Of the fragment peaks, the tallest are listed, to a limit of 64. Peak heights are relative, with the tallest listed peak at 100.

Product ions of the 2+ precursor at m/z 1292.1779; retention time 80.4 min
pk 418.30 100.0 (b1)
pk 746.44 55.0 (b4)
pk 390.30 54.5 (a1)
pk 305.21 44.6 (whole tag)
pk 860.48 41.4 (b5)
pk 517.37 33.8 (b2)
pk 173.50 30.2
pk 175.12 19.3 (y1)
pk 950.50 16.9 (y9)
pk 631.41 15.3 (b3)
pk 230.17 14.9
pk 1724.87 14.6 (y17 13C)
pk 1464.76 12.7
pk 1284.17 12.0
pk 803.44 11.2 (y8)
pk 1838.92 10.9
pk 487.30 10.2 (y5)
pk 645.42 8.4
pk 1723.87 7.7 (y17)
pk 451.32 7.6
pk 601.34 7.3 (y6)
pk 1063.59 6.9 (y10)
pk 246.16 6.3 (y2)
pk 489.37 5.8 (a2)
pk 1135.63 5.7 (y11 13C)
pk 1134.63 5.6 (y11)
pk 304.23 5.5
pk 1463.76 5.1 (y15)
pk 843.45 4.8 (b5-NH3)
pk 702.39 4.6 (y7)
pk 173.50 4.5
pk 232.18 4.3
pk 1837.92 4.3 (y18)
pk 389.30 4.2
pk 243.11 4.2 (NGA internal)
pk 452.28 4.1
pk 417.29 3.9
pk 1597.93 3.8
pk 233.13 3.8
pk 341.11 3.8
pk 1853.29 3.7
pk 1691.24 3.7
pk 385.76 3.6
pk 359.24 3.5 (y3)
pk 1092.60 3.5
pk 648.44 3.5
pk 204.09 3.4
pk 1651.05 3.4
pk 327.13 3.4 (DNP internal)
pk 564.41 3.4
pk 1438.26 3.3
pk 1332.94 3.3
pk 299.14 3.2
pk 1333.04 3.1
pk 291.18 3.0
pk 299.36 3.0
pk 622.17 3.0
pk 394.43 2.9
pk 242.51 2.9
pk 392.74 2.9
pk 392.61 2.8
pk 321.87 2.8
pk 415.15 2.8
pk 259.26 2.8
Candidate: (tmtpro)-IVNDNPYGNGTAIFTTNGAIAR [confident]
Modifications: a TMTpro tag on the N-terminus; Elemental formula: C107[13C]7H180N30[15N]2O36; Calculated mass: 2582.3414 Da; Precursor mass error: -0.0 ppm; Cleavages seen: 16 of 21; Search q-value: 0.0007; Organism: Rattus norvegicus

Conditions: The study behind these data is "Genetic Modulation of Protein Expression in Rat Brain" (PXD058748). The sample is from Rattus norvegicus. Sample details: material: whole brain. Digested with trypsin. Instrument used: Orbitrap Fusion. Fragmentation used: HCD.